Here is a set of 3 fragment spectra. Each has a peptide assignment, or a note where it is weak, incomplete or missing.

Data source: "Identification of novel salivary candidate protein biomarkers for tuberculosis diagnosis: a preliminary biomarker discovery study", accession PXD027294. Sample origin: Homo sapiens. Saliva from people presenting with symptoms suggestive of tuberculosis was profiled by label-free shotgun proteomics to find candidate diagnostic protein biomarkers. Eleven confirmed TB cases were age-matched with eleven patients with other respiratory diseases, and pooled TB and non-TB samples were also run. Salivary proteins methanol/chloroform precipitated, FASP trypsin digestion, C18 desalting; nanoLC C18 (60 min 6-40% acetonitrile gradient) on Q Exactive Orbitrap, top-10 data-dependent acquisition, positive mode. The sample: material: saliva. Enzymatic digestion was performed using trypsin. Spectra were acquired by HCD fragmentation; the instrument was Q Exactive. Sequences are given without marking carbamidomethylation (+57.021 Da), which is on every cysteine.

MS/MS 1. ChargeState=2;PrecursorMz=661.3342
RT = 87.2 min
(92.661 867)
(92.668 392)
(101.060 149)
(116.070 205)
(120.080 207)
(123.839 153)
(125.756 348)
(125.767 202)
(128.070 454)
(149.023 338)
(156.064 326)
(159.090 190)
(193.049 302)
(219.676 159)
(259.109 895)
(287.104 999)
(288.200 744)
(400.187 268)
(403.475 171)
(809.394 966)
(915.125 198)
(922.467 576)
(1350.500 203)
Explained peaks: 288.200 = y2 +IR; 809.394 = y6; 922.467 = y7 +L; 287.104 = b2 +(+42.01)-PM(+15.99); 400.187 = b3 +I; 259.109 = a2; 159.090 = immonium W
First choice: (+42.01)-PM(+15.99)ILGYWDIR 90%
Protein match: Glutathione S-transferase Mu 1 (GSTM1, P09488) | Residues whose order the peaks leave open: P1-M2, G5-D8, I9-R10

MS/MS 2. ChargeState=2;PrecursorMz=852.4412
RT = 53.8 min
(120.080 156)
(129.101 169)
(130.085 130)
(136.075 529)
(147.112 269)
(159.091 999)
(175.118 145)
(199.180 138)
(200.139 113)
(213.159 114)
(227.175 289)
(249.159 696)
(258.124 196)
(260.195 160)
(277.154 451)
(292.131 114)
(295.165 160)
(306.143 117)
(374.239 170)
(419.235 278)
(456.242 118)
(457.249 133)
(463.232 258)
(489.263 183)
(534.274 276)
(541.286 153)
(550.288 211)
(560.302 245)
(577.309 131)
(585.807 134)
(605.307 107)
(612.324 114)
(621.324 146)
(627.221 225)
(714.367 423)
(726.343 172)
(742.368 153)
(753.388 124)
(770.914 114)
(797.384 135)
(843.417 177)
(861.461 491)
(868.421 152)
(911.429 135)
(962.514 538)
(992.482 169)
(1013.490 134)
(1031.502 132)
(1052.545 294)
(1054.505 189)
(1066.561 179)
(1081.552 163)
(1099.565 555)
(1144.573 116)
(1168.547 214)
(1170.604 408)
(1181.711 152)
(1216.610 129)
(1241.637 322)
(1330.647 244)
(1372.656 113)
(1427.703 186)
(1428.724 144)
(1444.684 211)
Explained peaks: 147.112 = y1 +K; 260.195 = y2 +I; 374.239 = y3 +N; 489.263 = y4 +D; 560.302 = y5 +A; 861.461 = y8 +STL; 962.514 = y9 +T; 1099.565 = y10 +H; 550.288 = y10^2; 1170.604 = y11 +A; 585.807 = y11^2; 1241.637 = y12 +A; 621.324 = y12^2; 1427.703 = y13 +W; 714.367 = y13^2; 770.914 = y14^2 +L; 277.154 = b2 +YL; 463.232 = b3 +W; 534.274 = b4 +A; 605.307 = b5 +A; 742.368 = b6 +H; 843.417 = b7 +T; 1031.502 = b9 +ST; 1144.573 = b10 +L; 1330.647 = b12 +AD; 1444.684 = b13 +N; 129.101 = y1-H2O; 130.085 = y1-NH3; 1081.552 = y10-H2O; 541.286 = y10-H2O^2; 612.324 = y12-H2O^2; 1013.490 = b9-H2O; 249.159 = a2; 577.309 = a5; 258.124 = WA internal; 136.075 = immonium Y; 159.091 = immonium W
First choice: YLWAAHTSTLADNIK 99%
Protein match: Protein LEG1 homolog (LEG1, Q6P5S2) | Residues whose order the peaks leave open: S8-T9

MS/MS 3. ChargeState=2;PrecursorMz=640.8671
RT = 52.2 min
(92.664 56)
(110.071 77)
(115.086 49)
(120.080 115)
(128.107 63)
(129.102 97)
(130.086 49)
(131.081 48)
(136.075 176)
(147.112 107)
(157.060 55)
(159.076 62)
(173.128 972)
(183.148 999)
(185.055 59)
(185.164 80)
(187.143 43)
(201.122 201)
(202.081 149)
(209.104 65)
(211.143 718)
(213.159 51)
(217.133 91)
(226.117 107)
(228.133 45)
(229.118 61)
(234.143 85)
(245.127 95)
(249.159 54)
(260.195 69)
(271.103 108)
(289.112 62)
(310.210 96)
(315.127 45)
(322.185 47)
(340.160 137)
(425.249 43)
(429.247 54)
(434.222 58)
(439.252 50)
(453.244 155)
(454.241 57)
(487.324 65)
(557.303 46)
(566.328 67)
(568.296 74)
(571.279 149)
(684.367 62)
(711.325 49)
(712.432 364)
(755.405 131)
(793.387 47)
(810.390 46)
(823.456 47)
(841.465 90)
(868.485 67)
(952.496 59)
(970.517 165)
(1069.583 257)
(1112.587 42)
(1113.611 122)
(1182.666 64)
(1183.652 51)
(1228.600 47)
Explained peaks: no ion series assigned
First choice: no peptide assigned